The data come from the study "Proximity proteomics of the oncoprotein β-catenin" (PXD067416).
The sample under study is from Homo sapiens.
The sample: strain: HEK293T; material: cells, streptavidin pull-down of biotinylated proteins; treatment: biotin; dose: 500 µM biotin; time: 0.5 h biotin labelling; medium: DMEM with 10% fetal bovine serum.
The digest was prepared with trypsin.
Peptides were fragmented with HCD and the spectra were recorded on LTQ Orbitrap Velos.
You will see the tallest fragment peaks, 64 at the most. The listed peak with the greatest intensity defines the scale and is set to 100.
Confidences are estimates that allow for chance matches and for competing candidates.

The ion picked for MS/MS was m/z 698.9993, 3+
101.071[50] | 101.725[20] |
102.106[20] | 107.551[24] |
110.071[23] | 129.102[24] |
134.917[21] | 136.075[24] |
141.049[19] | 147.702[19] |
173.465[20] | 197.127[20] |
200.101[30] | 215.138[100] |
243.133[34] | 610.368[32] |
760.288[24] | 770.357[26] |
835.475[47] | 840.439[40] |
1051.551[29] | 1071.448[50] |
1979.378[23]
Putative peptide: ELAQQVQQVADDYGKC[+57.0215]SR (confidence 0.60) / other (confidence 0.40)
Observed mass: 2093.976 Da
Identified fragments: imm. Q at 101.071 | imm. Y at 136.075 | a2 at 215.138 | b2 at 243.133 | y6 at 770.357 | y9 at 1071.448